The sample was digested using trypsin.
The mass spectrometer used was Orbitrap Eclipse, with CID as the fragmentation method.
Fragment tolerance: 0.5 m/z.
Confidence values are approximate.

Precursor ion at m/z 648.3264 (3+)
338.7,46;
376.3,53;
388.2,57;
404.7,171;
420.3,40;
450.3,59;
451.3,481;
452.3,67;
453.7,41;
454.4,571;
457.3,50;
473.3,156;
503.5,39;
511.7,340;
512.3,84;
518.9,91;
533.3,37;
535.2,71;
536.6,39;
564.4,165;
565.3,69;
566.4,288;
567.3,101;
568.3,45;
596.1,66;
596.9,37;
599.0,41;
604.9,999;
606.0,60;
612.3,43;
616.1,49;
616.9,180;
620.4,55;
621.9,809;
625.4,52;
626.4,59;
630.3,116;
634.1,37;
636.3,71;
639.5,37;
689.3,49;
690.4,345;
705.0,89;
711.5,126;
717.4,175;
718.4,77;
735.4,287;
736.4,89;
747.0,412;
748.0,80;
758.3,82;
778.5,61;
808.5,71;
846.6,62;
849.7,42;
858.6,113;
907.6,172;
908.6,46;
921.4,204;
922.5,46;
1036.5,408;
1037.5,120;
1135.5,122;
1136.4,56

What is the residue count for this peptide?
14 residues long.

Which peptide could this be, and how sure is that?
NIC(cam)FTVWDVGGQDK(tmtpro)
Probability correct: 0.99

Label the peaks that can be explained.
376.3 is y4^2+ | 388.2 is b3 | 404.7 is y5^2+ | 451.3 is y1 | 454.4 is y6^2+ | 511.7 is y7^2+ | 518.9 is b8^2+ | 535.2 is b4 | 566.4 is y2 | 567.3 is y2 isotope | 604.9 is y8^2+ | 625.4 is b11^2+ | 636.3 is b5 | 689.3 is b12^2+ | 705.0 is y10^2+ | 717.4 is b6-H2O | 735.4 is b6 | 736.4 is b6 isotope | 747.0 is b13^2+ | 778.5 is y11^2+ | 808.5 is y5 | 858.6 is y12^2+ | 907.6 is y6 | 908.6 is y6 isotope | 921.4 is b7 | 922.5 is b7 isotope | 1036.5 is b8 | 1037.5 is b8 isotope | 1135.5 is b9 | 1136.4 is b9 isotope

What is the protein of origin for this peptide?
ADP-ribosylation factor 5 (ARF5, P84085), residues 60 to 73.